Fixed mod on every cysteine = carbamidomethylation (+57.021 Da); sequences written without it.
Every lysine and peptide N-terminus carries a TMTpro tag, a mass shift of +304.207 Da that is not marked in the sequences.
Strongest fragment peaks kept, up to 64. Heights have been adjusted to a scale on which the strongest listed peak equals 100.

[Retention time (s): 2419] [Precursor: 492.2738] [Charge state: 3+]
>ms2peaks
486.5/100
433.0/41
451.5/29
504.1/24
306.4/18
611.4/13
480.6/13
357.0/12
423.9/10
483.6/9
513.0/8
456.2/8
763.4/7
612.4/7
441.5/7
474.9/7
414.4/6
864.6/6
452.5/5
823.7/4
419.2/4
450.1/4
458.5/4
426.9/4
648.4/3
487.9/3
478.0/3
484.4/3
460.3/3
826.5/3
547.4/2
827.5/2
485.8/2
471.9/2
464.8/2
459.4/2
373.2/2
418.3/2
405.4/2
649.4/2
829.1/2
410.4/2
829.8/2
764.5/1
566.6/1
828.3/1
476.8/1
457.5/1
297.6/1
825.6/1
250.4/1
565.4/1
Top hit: ELTDTCK [good]
Modifications: only the fixed ones
Calculated monoisotopic mass: 1473.7994 Da
Source protein: SWI/SNF complex subunit SMARCC1 (SMARCC1, Q92922)
Observed mass: 1473.800 Da
Order taken from the database: E1-L2
Fragment matches: 306.4 y2(2+), 357.0 y3(2+), 414.4 y4(2+), 423.9 b5-H2O(2+), 433.0 b5(2+), 451.5 y1, 452.5 y1 M+1, 486.5 precursor-H2O(3+), 504.1 b6-H2O(2+), 547.4 b2, 611.4 y2, 648.4 b3, 649.4 b3 M+1, 763.4 b4, 764.5 b4 M+1, 864.6 b5

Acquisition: Sample: Homo sapiens. The study maps ERK-dependent protein and phosphosite changes in KRAS mutant pancreatic cancer cell lines treated with the selective ERK1/2 inhibitor SCH772984 or DMSO for 1 and 24 h. Each cell line forms one TMTpro 16-plex set (quadruplicates per condition and time), fractionated by high-pH reversed phase and analysed for global proteome and Fe-NTA/TiO2-enriched phosphoproteome. The sample: material: cultured cells; health: pancreatic ductal adenocarcinoma (KRAS mutant); extract: total peptides (global proteome); multiplexed conditions: SCH772984 1 uM vs vehicle (DMSO), 1 h and 24 h; fraction: 16. Digest: trypsin. Run on Orbitrap Fusion Lumos, fragmented with CID. Expect fragment mass errors of up to 0.5 m/z.